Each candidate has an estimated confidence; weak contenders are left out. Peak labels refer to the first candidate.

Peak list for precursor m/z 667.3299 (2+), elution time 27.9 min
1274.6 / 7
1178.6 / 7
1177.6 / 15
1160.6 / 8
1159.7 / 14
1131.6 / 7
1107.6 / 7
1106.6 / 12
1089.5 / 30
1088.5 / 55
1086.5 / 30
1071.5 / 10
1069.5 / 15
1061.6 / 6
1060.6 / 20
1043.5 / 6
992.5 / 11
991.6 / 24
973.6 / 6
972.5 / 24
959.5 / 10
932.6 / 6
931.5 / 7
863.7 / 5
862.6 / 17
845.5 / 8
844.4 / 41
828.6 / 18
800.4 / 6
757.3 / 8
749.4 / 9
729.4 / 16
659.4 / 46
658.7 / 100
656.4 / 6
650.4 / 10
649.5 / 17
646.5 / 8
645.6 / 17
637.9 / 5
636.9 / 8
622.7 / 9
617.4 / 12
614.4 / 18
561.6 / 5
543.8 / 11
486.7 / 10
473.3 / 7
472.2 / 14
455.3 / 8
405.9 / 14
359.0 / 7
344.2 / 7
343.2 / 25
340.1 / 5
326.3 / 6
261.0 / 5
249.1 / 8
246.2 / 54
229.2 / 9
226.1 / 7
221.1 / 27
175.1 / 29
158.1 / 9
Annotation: 158.1 -> y1-NH3, 175.1 -> y1, 229.2 -> y2-NH3, 246.2 -> y2, 326.3 -> b3-NH3, 343.2 -> b3, 455.3 -> b4-NH3, 472.2 -> b4, 656.4 -> b6, 658.7 -> parent-H2O++, 729.4 -> a7, 749.4 -> y7, 800.4 -> a8, 828.6 -> b8, 844.4 -> y8-H2O, 862.6 -> y8, 863.7 -> y8 isotope, 931.5 -> a9, 959.5 -> b9, 991.6 -> y9, 992.5 -> y9 isotope, 1060.6 -> a10, 1071.5 -> b10-NH3, 1088.5 -> b10, 1089.5 -> b10 isotope, 1106.6 -> y10, 1107.6 -> y10 isotope, 1131.6 -> a11, 1159.7 -> b11, 1177.6 -> y11, 1178.6 -> y11 isotope
Plausible peptides:
- RADELATAMEAR	99%
Elemental formula: C53H92N18O20S | Precursor mass error: -0.3 ppm | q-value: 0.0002

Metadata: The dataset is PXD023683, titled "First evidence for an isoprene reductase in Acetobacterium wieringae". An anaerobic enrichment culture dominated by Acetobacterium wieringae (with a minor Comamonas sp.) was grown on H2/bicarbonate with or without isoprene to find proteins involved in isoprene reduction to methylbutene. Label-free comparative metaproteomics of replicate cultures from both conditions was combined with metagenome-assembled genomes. Sample details: organism: enrichment culture (Acetobacterium wieringae and Comamonas sp.); material: cells; medium: H2/bicarbonate minimal medium; treatment: isoprene; time: 10 days. Digestion was done with trypsin. Run on Orbitrap Fusion Lumos, fragmented with HCD. Fragment masses are of low resolution, good to about 0.5 m/z.